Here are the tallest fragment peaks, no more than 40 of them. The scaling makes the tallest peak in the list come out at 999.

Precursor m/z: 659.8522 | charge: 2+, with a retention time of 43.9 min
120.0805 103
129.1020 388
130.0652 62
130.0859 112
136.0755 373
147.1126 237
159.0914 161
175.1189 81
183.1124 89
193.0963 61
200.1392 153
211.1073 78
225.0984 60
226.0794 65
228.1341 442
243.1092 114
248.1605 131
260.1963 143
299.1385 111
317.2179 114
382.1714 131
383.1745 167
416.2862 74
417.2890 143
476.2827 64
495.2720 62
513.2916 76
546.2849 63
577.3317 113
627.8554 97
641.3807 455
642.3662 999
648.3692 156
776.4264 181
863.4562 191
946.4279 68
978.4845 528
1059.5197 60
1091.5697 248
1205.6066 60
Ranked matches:
- INLN(+0.98)SQATSTLR - 0.99
Theoretical neutral mass: 1317.6888 Da
Bond coverage: 9 of 11
From protein: Vitellogenin domain-containing protein (pum2, A0A8C4GTF6)
Fragment matches: 175.1189 y(1) | 200.1392 a(2) | 211.1073 b(2)-NH3 | 228.1341 b(2) | 476.2827 y(4) | 546.2849 y(10)++ | 577.3317 y(5) | 648.3692 y(6) | 776.4264 y(7) | 863.4562 y(8) | 978.4845 y(9) | 1091.5697 y(10) | 1205.6066 y(11)

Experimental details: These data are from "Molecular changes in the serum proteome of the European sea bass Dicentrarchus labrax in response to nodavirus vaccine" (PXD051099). The sample originates from Dicentrarchus labrax. Recorded for this sample: material: blood serum. Proteolytic enzyme: trypsin. Instrument = Orbitrap Exploris 480.